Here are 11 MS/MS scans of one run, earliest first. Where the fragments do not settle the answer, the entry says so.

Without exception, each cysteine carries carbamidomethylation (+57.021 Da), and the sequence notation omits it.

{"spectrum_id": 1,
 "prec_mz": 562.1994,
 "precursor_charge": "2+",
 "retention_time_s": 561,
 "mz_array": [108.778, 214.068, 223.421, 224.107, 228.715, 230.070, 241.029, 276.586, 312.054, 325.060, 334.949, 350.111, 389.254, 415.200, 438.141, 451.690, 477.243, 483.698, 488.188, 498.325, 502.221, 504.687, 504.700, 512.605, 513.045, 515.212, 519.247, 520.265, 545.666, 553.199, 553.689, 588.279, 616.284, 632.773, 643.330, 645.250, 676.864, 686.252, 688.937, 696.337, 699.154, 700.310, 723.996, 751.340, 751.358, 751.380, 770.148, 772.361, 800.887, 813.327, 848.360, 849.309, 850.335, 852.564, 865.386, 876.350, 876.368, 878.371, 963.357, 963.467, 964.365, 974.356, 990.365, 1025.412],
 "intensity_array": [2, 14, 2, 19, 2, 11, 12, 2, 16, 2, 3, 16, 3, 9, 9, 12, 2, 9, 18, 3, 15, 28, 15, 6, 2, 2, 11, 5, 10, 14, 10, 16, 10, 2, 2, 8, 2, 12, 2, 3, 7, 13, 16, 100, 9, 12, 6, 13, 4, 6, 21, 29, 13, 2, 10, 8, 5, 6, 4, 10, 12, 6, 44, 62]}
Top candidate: CNYS[Phospho]QSER, 0.99
Precursor error: +3.7 ppm
Explained intensity: 30%
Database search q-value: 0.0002
Neutral mass: 1122.384 Da
What each peak is:
mz,ion
751.34,y6-98
849.31,y6
588.28,y5-98
502.22,y4-17
553.20,prec-18(2+)
686.25,y5
519.25,y4
865.39,y7-98
553.69,prec-17(2+)
438.14,b3
963.36,y7

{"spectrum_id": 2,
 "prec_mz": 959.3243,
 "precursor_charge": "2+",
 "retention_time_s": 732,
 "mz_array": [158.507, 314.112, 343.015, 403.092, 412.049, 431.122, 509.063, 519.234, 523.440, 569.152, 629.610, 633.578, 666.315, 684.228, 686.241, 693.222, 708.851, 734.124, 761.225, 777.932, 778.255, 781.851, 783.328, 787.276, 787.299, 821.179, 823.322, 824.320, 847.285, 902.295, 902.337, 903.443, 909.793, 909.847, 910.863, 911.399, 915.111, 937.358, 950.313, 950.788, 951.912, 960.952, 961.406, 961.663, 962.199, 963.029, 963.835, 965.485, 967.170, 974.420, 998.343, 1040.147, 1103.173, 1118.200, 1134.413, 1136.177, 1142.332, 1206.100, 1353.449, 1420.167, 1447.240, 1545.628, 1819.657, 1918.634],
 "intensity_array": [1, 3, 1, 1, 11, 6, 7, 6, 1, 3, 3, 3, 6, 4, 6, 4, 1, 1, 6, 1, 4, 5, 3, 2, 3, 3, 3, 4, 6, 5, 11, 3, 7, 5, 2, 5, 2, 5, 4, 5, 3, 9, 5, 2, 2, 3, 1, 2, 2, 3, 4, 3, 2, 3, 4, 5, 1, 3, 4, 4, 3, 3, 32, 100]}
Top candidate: KSDAS[Phospho]DMNSDTS[Phospho]PSCR, 0.35; or KS[Phospho]DASDMNSDTS[Phospho]PSCR, 0.30; or KSDASDMNS[Phospho]DTS[Phospho]PSCR, 0.10
These differ only in where the modification sits.
Neutral mass: 1916.634 Da
What each peak is for the leading candidate:
mz,ion
686.24,y5
519.23,y4
902.30,y7
950.31,prec-18(2+)
998.34,b9-18
684.23,b6
787.28,y6

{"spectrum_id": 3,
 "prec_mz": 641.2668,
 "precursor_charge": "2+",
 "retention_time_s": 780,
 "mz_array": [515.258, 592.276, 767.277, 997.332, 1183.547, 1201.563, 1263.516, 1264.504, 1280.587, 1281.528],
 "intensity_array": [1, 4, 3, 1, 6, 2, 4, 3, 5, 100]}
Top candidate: RKDDSY[Phospho]FDR, 0.70; or RKDDS[Phospho]YFDR, 0.20
These differ only in where the modification sits.
Neutral mass: 1280.519 Da
What each peak is for the leading candidate:
mz,ion
1281.53,prec
592.28,prec-98(2+)
767.28,y5
997.33,y7
515.26,b4

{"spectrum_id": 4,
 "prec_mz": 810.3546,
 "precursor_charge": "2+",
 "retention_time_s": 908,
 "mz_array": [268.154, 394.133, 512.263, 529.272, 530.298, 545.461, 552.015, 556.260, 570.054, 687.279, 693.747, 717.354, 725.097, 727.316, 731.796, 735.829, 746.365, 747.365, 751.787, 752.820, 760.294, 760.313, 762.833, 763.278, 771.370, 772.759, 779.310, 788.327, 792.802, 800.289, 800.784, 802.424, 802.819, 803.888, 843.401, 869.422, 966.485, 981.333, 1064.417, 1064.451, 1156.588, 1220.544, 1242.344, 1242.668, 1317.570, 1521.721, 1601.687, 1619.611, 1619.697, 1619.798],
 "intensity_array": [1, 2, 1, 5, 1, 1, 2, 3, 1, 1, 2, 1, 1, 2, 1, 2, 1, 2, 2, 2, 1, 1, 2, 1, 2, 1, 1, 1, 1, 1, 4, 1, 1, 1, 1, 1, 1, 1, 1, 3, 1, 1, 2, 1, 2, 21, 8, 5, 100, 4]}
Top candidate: CAAPRPPSSS[Phospho]PEQR, 0.55; or CAAPRPPS[Phospho]SSPEQR, 0.15; or CAAPRPPSS[Phospho]SPEQR, 0.15
These differ only in where the modification sits.
Neutral mass: 1618.695 Da
What each peak is for the leading candidate:
mz,ion
1619.70,prec
529.27,y4
556.26,b5
1064.45,y9
1317.57,y11
1220.54,y10
869.42,y8-98

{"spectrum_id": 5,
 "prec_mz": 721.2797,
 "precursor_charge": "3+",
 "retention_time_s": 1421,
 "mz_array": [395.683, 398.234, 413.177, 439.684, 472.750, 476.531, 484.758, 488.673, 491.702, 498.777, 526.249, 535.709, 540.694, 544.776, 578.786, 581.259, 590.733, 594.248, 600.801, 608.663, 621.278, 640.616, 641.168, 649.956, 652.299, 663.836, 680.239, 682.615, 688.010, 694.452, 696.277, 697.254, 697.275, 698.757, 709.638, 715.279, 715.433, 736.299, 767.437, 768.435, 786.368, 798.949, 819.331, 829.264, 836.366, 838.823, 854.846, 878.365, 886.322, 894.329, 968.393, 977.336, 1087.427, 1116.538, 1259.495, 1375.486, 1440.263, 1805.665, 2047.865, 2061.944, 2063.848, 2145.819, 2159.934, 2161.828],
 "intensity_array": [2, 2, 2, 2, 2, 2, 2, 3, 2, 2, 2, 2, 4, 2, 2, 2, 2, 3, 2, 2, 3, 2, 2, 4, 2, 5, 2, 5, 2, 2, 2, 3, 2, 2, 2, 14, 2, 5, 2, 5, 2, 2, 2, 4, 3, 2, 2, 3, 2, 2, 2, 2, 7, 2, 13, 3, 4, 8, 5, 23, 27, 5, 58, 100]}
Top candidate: ERDHS[Phospho]PTPSVFNS[Phospho]DEER, 0.60; or ERDHSPT[Phospho]PSVFNS[Phospho]DEER, 0.25
These differ only in where the modification sits.
Neutral mass: 2160.817 Da
What each peak is for the leading candidate:
mz,ion
2161.83,prec
715.28,prec-18(3+)
1259.50,y10
1087.43,b9
829.26,y6
488.67,y7(2+)
878.37,y7-98
439.68,y7-98(2+)
535.71,b9-17(2+)
581.26,y10-98(2+)
886.32,b7-17

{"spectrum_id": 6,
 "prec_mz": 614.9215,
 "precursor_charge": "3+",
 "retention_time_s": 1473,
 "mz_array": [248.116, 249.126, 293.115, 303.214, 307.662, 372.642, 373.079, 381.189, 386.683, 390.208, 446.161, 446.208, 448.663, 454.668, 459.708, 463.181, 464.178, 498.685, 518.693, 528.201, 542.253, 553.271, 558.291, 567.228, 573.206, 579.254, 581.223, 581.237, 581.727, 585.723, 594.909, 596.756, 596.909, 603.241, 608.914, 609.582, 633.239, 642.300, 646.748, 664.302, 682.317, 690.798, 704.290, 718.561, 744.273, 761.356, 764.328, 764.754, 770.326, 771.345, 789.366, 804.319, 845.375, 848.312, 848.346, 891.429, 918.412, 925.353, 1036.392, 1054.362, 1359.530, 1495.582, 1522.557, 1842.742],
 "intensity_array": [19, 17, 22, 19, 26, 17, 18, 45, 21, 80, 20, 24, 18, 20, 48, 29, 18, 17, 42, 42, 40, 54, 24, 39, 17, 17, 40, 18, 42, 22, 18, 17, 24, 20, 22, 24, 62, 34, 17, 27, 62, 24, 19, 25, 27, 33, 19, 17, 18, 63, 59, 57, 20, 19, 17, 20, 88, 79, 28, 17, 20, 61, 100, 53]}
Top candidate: FAQHGTFEY[Phospho]EYSQR, 0.99
Precursor error: +0.9 ppm
Explained intensity: 54%
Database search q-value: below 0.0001
Neutral mass: 1841.743 Da
What each peak is:
mz,ion
1522.56,b12-18
918.41,b8
390.21,y3
925.35,y6
771.35,b7-18
682.32,y5
789.37,b7
804.32,y12-17(2+)
553.27,y4
1842.74,prec
459.71,b8(2+)
518.69,y7-18(2+)
581.73,b9(2+) isotope
581.22,b9(2+)
642.30,b6
463.18,y6(2+)
1036.39,y7-18
664.30,y5-18
293.12,internal EY
608.91,prec-18(3+)
454.67,y6-17(2+)
1359.53,y10
373.08,internal EY[Phospho]
848.35,y13(2+)
249.13,internal TF

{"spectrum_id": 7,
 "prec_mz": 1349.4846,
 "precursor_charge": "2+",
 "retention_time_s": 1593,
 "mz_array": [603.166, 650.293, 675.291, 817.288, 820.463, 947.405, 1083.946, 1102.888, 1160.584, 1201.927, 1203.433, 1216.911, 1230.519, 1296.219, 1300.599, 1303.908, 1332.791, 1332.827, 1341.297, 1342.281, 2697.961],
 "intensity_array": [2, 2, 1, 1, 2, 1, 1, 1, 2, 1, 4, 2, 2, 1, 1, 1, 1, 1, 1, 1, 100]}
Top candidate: YEPYGMYSDDDANSDASS[Phospho]VCSER, 0.40
Neutral mass: 2696.955 Da
What each peak is:
mz,ion
2697.96,prec
1203.43,y21(2+)
650.29,y5
817.29,y6

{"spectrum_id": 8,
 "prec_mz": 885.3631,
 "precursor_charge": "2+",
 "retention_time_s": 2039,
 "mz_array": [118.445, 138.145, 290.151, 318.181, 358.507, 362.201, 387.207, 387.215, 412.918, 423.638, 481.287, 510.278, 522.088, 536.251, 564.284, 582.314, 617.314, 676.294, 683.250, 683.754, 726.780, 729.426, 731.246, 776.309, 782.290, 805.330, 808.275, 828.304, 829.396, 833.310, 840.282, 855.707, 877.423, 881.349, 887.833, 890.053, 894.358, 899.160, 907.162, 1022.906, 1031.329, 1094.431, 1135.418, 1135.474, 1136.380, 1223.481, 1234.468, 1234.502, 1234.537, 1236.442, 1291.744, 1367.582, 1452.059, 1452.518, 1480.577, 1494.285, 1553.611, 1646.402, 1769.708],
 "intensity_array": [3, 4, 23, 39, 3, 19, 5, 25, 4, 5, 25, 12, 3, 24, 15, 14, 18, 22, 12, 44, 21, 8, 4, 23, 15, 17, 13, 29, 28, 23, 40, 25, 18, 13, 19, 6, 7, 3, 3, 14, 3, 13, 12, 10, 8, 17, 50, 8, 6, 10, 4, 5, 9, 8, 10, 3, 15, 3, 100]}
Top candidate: AFVSMVY[Phospho]SEEGAEDR, 0.98
Precursor error: +5.7 ppm
Explained intensity: 43%
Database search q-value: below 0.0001
Neutral mass: 1768.712 Da
What each peak is:
mz,ion
1769.71,prec
1234.47,y10
318.18,b3
536.25,b5
290.15,y2
776.31,y13(2+)
676.29,y6
726.78,y12(2+)
617.31,b6-18
805.33,y7
1223.48,b10
1094.43,b9
683.25,y11(2+)
1480.58,b13
1452.52,y12
387.21,b4-18

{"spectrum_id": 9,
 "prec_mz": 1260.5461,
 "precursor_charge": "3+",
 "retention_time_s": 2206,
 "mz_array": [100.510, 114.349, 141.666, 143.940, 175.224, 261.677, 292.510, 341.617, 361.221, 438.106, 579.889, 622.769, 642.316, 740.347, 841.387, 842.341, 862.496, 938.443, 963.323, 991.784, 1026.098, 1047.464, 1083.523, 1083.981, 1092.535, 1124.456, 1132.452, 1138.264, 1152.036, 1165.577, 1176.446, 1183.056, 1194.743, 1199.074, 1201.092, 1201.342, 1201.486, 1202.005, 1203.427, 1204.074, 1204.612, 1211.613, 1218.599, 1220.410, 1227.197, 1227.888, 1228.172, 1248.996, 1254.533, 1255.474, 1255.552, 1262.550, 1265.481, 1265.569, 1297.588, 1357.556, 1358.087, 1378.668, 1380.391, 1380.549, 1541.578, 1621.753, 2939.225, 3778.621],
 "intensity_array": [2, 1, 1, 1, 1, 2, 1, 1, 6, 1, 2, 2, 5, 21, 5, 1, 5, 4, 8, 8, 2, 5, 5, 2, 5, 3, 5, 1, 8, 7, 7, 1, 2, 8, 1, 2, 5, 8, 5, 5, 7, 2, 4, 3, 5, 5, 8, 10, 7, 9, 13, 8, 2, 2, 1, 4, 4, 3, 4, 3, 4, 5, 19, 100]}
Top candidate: IEEAPEATPQPSQPGPSS[Phospho]PISLSAEEENAEGEVS[Phospho]R, 0.20; or IEEAPEATPQPSQPGPSS[Phospho]PISLS[Phospho]AEEENAEGEVSR, 0.10; or IEEAPEATPQPSQPGPSSPISLS[Phospho]AEEENAEGEVS[Phospho]R, 0.05; or IEEAPEATPQPSQPGPS[Phospho]SPISLSAEEENAEGEVS[Phospho]R, 0.05
These differ only in where the modification sits.
Neutral mass: 3778.616 Da
What each peak is for the leading candidate:
mz,ion
740.35,b7
2939.23,y27
1254.53,prec-18(3+)
841.39,b8
1227.89,prec-98(3+)
1201.49,y22(2+)
938.44,b9
1357.56,y25(2+)
1378.67,b13
1124.46,y20(2+)

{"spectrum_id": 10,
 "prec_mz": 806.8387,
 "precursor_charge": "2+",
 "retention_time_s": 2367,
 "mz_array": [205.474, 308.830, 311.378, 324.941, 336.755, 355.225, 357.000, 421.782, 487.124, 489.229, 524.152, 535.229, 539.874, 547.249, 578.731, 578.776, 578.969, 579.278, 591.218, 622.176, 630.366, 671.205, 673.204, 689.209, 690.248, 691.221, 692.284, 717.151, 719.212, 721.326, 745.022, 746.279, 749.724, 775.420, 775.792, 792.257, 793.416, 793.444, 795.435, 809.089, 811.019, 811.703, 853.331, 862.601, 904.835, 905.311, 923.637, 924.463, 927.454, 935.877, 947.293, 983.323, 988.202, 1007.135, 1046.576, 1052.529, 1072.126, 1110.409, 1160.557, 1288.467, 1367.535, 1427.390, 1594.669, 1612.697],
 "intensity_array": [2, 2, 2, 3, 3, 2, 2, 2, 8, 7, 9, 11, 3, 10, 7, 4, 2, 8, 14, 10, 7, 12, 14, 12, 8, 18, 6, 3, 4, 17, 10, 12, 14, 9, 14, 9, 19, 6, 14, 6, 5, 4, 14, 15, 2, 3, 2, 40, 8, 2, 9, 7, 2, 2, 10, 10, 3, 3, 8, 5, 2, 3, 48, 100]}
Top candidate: TTY[Phospho]DQMYNDLLR, 0.45; or TT[Phospho]YDQMYNDLLR, 0.30; or T[Phospho]TYDQMYNDLLR, 0.10
These differ only in where the modification sits.
Neutral mass: 1611.663 Da
What each peak is for the leading candidate:
mz,ion
924.46,y7
793.42,y6
671.21,b5-18
689.21,b5
1052.53,y8
775.42,y6-18
630.37,y5
983.32,b7

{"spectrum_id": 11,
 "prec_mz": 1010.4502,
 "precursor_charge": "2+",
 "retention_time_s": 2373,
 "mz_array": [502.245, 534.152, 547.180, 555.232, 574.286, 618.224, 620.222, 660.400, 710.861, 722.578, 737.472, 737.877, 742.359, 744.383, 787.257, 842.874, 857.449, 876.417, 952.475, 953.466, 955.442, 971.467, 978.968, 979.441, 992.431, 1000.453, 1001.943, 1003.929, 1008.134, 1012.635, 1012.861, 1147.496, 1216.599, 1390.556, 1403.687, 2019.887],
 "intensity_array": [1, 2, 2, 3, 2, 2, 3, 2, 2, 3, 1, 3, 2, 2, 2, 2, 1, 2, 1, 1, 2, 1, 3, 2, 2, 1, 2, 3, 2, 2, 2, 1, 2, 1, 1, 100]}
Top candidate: [Acetyl]-M[Oxidation]QNDAGEFVDLY[Phospho]VPRK, 0.90
Precursor error: +2.5 ppm
Explained intensity: 70%
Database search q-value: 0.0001
Neutral mass: 2018.886 Da
What each peak is:
mz,ion
2019.89,prec
842.87,y14-18(2+)
742.36,y5
547.18,b4
618.22,b5
1216.60,y9
787.26,b7-17
1001.94,prec-17(2+)
953.47,y7-17
952.48,y7-18

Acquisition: The sample was taken from Homo sapiens. HEK293T cells expressing GFP-fused SRC kinase domain variants were compared with GFP-only control cells. Phosphopeptides were enriched and analysed by phosphoproteomics to study the effects of the variants. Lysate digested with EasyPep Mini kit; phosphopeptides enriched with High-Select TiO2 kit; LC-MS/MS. The sample: strain: HEK293T; material: cell lysate; extract: TiO2 phosphopeptide enrichment. Peptides were produced with trypsin as the protease.